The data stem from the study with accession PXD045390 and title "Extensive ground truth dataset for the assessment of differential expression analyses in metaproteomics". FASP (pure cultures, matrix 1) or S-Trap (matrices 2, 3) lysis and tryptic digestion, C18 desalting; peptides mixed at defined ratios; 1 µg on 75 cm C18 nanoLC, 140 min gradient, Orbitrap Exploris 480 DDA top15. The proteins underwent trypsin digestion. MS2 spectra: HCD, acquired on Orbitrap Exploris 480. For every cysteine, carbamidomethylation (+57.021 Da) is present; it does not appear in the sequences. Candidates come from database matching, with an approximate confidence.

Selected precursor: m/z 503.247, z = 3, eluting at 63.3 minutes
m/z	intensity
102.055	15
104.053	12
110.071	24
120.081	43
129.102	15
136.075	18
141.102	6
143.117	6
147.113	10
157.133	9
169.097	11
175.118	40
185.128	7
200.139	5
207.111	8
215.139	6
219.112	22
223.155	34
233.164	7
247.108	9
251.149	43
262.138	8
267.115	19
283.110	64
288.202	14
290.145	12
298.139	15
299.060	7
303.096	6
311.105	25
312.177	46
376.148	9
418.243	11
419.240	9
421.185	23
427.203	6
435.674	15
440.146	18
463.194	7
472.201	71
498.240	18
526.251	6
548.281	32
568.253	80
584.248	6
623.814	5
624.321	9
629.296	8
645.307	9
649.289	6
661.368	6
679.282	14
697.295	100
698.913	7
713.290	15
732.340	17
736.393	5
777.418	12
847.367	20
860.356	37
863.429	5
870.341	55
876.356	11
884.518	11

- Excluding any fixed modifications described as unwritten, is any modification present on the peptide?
  No reportable modification.

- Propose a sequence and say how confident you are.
  HLPAEIDSFADHR
Posterior probability: 99%

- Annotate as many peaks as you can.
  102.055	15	imm E
104.053	12	n/a
110.071	24	imm H
120.081	43	imm F
129.102	15	n/a
136.075	18	n/a
141.102	6	n/a
143.117	6	n/a
147.113	10	n/a
157.133	9	n/a
169.097	11	n/a
175.118	40	y1
185.128	7	n/a
200.139	5	n/a
207.111	8	n/a
215.139	6	n/a
219.112	22	n/a
223.155	34	a2
233.164	7	n/a
247.108	9	n/a
251.149	43	b2
262.138	8	n/a
267.115	19	n/a
283.110	64	n/a
288.202	14	n/a
290.145	12	n/a
298.139	15	int PAE
299.060	7	n/a
303.096	6	n/a
311.105	25	n/a
312.177	46	y2
376.148	9	n/a
418.243	11	n/a
419.240	9	b4
421.185	23	n/a
427.203	6	y3
435.674	15	n/a
440.146	18	n/a
463.194	7	n/a
472.201	71	n/a
498.240	18	y4
526.251	6	int PAEID
548.281	32	b5
568.253	80	n/a
584.248	6	n/a
623.814	5	n/a
624.321	9	n/a
629.296	8	y11(2+)
645.307	9	y5
649.289	6	n/a
661.368	6	b6
679.282	14	n/a
697.295	100	n/a
698.913	7	n/a
713.290	15	n/a
732.340	17	y6
736.393	5	n/a
777.418	12	n/a
847.367	20	y7
860.356	37	n/a
863.429	5	b8
870.341	55	n/a
876.356	11	n/a
884.518	11	n/a
Likely interfering peptide: M[+15.9949]YEFMDR/2 at m/z 504.20, with y2 290.145, b2 311.105, y3 421.185, b3 440.146, y4 568.253, y5 697.295, y6 860.356